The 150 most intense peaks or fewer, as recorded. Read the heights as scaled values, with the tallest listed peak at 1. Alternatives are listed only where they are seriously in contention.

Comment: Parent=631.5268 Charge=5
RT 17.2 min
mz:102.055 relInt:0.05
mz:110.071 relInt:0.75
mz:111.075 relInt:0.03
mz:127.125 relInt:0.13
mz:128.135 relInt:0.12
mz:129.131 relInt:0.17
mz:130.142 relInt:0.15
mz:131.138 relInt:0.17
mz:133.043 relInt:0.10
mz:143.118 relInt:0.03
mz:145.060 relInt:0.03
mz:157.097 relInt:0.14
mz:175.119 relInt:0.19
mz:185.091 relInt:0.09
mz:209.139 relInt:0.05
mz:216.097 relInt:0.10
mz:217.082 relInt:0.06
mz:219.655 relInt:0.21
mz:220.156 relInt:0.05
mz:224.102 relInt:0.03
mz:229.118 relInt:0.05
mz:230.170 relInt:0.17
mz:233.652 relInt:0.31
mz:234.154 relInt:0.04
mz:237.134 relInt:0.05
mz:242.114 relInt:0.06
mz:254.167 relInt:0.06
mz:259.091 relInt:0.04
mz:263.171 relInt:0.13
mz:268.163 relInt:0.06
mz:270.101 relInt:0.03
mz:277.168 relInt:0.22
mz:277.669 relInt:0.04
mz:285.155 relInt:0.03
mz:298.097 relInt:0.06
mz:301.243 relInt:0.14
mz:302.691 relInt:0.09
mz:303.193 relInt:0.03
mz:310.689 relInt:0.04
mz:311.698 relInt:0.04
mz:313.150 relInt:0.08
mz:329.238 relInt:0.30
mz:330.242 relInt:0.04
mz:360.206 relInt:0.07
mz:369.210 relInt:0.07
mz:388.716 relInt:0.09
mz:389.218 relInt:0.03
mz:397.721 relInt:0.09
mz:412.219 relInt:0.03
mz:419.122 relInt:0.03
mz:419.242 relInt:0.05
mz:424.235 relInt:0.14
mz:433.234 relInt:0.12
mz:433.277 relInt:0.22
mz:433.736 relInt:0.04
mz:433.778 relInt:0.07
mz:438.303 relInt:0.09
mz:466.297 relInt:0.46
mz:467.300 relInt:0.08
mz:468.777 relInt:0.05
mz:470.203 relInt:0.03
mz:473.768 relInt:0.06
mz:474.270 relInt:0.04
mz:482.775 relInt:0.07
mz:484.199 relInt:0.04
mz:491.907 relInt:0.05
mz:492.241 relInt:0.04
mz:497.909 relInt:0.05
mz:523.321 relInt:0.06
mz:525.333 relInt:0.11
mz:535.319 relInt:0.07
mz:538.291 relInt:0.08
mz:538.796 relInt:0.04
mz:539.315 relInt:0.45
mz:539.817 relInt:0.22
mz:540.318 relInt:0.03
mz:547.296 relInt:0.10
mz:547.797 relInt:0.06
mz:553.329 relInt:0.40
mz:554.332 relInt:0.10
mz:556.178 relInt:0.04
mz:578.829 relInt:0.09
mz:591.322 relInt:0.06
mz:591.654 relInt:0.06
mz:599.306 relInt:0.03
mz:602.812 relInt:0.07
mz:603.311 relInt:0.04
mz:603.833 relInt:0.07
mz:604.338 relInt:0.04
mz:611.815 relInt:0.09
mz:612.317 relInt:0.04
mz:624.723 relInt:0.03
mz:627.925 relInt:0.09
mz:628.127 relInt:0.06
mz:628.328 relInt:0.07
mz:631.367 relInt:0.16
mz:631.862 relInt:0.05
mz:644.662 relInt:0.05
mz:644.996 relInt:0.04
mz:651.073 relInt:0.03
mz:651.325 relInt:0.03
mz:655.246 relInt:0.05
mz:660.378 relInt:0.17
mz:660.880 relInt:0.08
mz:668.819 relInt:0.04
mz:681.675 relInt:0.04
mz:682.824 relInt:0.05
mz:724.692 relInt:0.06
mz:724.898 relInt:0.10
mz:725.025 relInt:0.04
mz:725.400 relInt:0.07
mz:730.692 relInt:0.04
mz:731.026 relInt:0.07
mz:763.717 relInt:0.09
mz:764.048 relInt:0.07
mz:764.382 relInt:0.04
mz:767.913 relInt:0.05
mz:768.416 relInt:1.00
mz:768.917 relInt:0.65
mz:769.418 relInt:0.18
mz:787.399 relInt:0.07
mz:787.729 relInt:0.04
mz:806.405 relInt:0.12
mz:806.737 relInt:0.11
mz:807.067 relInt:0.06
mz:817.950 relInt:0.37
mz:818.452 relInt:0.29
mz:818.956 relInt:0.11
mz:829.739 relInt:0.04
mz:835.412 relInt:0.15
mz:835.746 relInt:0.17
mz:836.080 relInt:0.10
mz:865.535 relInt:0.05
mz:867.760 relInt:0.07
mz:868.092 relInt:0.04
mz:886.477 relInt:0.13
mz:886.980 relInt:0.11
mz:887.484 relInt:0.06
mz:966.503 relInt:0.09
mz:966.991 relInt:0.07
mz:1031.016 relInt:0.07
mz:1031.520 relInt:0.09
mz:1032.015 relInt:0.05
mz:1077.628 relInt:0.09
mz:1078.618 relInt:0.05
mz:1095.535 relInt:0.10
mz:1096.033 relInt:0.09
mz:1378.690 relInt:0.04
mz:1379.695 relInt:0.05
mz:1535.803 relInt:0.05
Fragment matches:
m/z 175.119: y1
m/z 433.277: y5^2
m/z 1077.628: y7
m/z 539.315: y7^2
m/z 603.833: y8^2
m/z 660.378: y9^2
m/z 724.898: y10^2
m/z 768.416: y11^2
m/z 817.950: y12^2
m/z 886.477: y13^2
m/z 591.322: y13^3
m/z 966.503: y14^2
m/z 644.662: y14^3
m/z 1031.016: y15^2
m/z 1095.535: y16^2
m/z 730.692: y16^3
m/z 763.717: y17^3
m/z 787.399: y18^3
m/z 806.405: y19^3
m/z 835.412: y20^3
m/z 867.760: y21^3
m/z 329.238: b1
m/z 466.297: b2
m/z 233.652: b2^2
m/z 553.329: b3
m/z 277.168: b3^2
m/z 369.210: b5^2
m/z 397.721: b6^2
m/z 482.775: b8^2
m/z 547.296: b9^2
m/z 611.815: b10^2
m/z 535.319: b3-H2O
m/z 268.163: b3-H2O^2
m/z 360.206: b5-H2O^2
m/z 388.716: b6-H2O^2
m/z 424.235: b7-H2O^2
m/z 473.768: b8-H2O^2
m/z 538.291: b9-H2O^2
m/z 602.812: b10-H2O^2
m/z 682.824: b11-H2O^2
m/z 301.243: a1
m/z 438.303: a2
m/z 525.333: a3
m/z 627.925: precursor-H2O^5
m/z 145.060: internal SG
m/z 157.097: internal SP-CO
m/z 185.091: internal SP
m/z 209.139: internal HV-CO
m/z 216.097: internal SGA
m/z 217.082: internal SE
m/z 224.102: internal PSG-H2O
m/z 229.118: internal VE
m/z 237.134: internal HV
m/z 242.114: internal PSG
m/z 259.091: internal EE
m/z 270.101: internal C[Carbamidomethyl]H-CO
m/z 298.097: internal C[Carbamidomethyl]H
m/z 313.150: internal PSGA
m/z 412.219: internal PSGAV
m/z 419.122: internal EEC[Carbamidomethyl]
m/z 484.199: internal C[Carbamidomethyl]HVS
m/z 556.178: internal EEC[Carbamidomethyl]H
m/z 102.055: E immonium
m/z 110.071: H immonium
m/z 133.043: C(cam) immonium
m/z 230.170: whole tag
m/z 127.125: reporter
m/z 128.135: reporter
m/z 129.131: reporter
m/z 130.142: reporter
m/z 131.138: reporter
m/z 111.075: H immonium iso1
m/z 234.154: b2^2 iso1
m/z 277.669: b3^2 iso1
m/z 330.242: b1 iso1
m/z 389.218: b6-H2O^2 iso1
m/z 433.778: y5^2 iso1
m/z 467.300: b2 iso1
m/z 474.270: b8-H2O^2 iso1
m/z 538.796: b9-H2O^2 iso1
m/z 539.817: y7^2 iso1
m/z 540.318: y7^2 iso2
m/z 547.797: b9^2 iso1
m/z 554.332: b3 iso1
m/z 591.654: y13^3 iso1
m/z 603.311: b10-H2O^2 iso1
m/z 604.338: y8^2 iso1
m/z 612.317: b10^2 iso1
m/z 628.127: precursor-H2O^5 iso1
m/z 628.328: precursor-H2O^5 iso2
m/z 644.996: y14^3 iso1
m/z 660.880: y9^2 iso1
m/z 725.400: y10^2 iso1
m/z 731.026: y16^3 iso1
m/z 764.048: y17^3 iso1
m/z 764.382: y17^3 iso2
m/z 768.917: y11^2 iso1
m/z 769.418: y11^2 iso2
m/z 787.729: y18^3 iso1
m/z 806.737: y19^3 iso1
m/z 807.067: y19^3 iso2
m/z 818.452: y12^2 iso1
m/z 818.956: y12^2 iso2
m/z 835.746: y20^3 iso1
m/z 836.080: y20^3 iso2
m/z 868.092: y21^3 iso1
m/z 886.980: y13^2 iso1
m/z 887.484: y13^2 iso2
m/z 1031.520: y15^2 iso1
m/z 1032.015: y15^2 iso2
m/z 1096.033: y16^2 iso1
Interpretation: [TMT6plex]-VHSPSGAVEEC[Carbamidomethyl]HVSELEPDK[TMT6plex]YAVR, very strong
PTMs: a TMT 6/10/11-plex tag on the N-terminus, carbamidomethylation on C11 and a TMT 6/10/11-plex tag on K20 | Molecular formula: C131[13C]8H219N35[15N]2O44S | Monoisotopic mass: 3152.5966 Da | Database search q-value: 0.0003 | From protein: Filamin B (FLNB, A0A1D5NYG3) | Position in protein: 2373-2396

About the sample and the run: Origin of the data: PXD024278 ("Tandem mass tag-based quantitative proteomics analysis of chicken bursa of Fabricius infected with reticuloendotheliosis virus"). Sample organism: Gallus gallus. Sample details: strain: specific-pathogen-free chicken; material: bursa of Fabricius; fraction: 5. The proteins underwent trypsin digestion. Fragmentation by HCD; spectra measured on Q Exactive Plus.